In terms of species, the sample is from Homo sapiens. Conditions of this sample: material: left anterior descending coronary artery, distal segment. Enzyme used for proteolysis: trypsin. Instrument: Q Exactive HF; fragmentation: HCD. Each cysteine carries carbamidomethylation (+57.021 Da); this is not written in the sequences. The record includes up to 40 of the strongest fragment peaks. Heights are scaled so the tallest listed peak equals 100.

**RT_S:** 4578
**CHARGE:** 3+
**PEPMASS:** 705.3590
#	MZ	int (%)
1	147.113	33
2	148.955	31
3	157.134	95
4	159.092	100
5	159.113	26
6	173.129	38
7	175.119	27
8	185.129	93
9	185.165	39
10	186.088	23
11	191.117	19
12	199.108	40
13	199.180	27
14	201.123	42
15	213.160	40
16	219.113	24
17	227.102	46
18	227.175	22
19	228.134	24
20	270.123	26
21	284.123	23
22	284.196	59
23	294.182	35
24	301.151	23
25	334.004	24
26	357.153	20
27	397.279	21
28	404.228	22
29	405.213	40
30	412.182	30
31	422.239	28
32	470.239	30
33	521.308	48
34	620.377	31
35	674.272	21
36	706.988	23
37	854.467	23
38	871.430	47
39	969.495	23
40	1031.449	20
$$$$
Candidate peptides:
* LSWTVPEGQFDSFVVQFK [90%]
Modifications: none; Calculated mass: 2113.0520 Da; Precursor mass error: +1.5 ppm; Share of listed intensity explained: 39%; Bonds covered: 8 of 17; Protein match: Tenascin-X (TNXB, P22105); Protein's organism: Homo sapiens
Fragment matches: 147.11 = y1, 159.09 = imm. W, 173.13 = a2, 201.12 = b2, 284.12 = int. PEG, 294.18 = y2, 404.23 = y3-18, 405.21 = y3-17, 412.18 = int. PEGQ, 422.24 = y3, 470.24 = b4-18, 521.31 = y4, 620.38 = y5, 854.47 = y7, 969.50 = y8